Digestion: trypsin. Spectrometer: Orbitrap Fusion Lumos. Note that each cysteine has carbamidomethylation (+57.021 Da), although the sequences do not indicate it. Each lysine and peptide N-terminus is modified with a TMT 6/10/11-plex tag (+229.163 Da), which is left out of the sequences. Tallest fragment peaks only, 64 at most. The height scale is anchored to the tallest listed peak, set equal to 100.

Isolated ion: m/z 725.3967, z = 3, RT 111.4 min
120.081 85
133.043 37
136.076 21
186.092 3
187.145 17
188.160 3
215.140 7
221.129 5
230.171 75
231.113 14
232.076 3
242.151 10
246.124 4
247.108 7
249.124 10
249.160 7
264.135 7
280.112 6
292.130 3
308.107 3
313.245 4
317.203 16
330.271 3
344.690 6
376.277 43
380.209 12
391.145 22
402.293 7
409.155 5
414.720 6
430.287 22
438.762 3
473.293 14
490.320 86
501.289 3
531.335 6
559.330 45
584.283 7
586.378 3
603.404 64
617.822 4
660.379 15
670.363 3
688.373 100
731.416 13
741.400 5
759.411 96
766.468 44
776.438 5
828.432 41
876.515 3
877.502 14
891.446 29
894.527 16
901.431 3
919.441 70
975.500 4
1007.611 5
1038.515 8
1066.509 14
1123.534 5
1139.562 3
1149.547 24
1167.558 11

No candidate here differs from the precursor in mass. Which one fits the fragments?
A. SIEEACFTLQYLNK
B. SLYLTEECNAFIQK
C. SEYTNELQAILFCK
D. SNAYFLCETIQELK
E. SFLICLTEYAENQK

Answer: A, SIEEACFTLQYLNK. Number of matched b and y ions: 14 for A, 3 for B, 3 for C, 2 for D and 2 for E.

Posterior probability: 90%
Fragment matches: 376.277 [y1], 490.320 [y2], 603.404 [y3], 766.468 [y4], 894.527 [y5], 1007.611 [y6], 317.203 [b1], 430.287 [b2], 559.330 [b3], 688.373 [b4], 759.411 [b5], 919.441 [b6], 1066.509 [b7], 1167.558 [b8], 473.293 [y2-NH3], 586.378 [y3-NH3], 877.502 [y5-NH3], 670.363 [b4-H2O], 741.400 [b5-H2O], 901.431 [b6-H2O], 1149.547 [b8-H2O], 402.293 [a2], 531.335 [a3], 660.379 [a4], 731.416 [a5], 891.446 [a6], 1038.515 [a7], 1139.562 [a8], 187.145 [int. TL-CO], 215.140 [int. TL], 221.129 [int. FT-CO], 231.113 [int. FT-H2O], 232.076 [int. AC], 242.151 [int. LQ], 249.124 [int. FT], 264.135 [int. QY-CO], 280.112 [int. CF-CO], 292.130 [int. QY], 308.107 [int. CF], 391.145 [int. CFT-H2O], 409.155 [int. CFT], 120.081 [imm F], 133.043 [imm C(cam)], 136.076 [imm Y], 230.171 [tag ion]